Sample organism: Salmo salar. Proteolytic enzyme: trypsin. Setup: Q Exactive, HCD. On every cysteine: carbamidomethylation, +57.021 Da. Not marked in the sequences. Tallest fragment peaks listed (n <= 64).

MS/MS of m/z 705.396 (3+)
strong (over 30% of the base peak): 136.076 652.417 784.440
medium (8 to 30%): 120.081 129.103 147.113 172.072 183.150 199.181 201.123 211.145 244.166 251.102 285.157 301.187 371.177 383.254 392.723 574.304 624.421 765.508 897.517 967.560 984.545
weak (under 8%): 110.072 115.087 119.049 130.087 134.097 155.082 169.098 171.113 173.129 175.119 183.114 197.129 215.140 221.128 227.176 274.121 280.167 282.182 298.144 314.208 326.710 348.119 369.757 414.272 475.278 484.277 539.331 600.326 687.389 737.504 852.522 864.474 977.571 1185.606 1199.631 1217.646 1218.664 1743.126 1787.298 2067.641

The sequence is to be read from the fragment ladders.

The 3+ precursor ion, m/z 705.396, has neutral mass 2113.166 Da.

y series, read from the C-terminus, starting from water plus a proton (19.018):
y1 147.113: +128.095 = K
y2 244.166: +97.053 = P
y3 301.187: +57.021 = G
y4 414.272: +113.085 = L/I
y5 574.304: +160.032 = C(+57.02)
y6 687.389: +113.085 = L/I
y7 784.440: +97.051 = P
y8 897.517: +113.077 = L/I
y9 984.545: +87.028 = S
From the final y ion to the whole peptide (MH+): 1129.63 = a gap (residues unknown)

Reading from the N-terminal end, the b series starts at a proton (1.007):
b ion 539.331: +538.324 = a gap (residues unknown)
b ion 652.417: +113.086 = L/I
b ion 765.508: +113.091 = L/I
b ion 852.522: +87.014 = S
b ion 967.560: +115.038 = D
b ion 1217.646: +250.086 = a mass that would fit S + Y

Across the two ladders, b 967.560 to the complement of y 984.545: 163.08 = Y

Result: {538.324}LLSDYSLPLCLGPK, incomplete where a mass is shown. L is written for L/I.

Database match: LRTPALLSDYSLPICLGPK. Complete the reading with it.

LRTPA accounts for the 538.324 gap (calc. 538.323).
Peptide mass: 2113.161 Da (calculated).

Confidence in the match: 0.98
Fragment assignments: 129.103: y1-H2O; 130.087: y1-NH3; 136.076: imm Y; 147.113: y1; 155.082: int GP; 169.098: int PA; 171.113: int LG; 173.129: int LS-CO; 183.114: int LS-H2O; 183.150: int LP-CO; 199.181: int LL-CO; 201.123: int LS; 211.145: int LP; 227.176: int LL; 244.166: y2; 251.102: int YS; 274.121: int IC; 282.182: int PAL; 301.187: y3; 314.208: int LLS; 326.710: b6^2; 371.177: int PIC; 383.254: b7^2; 392.723: y7^2; 414.272: y4; 475.278: b9-H2O^2; 484.277: b9^2; 539.331: b5; 574.304: y5; 600.326: b11-H2O^2; 624.421: a6; 652.417: b6; 687.389: y6; 737.504: a7; 765.508: b7; 784.440: y7; 852.522: b8; 897.517: y8; 967.560: b9; 984.545: y9; 1199.631: b11-H2O; 1217.646: b11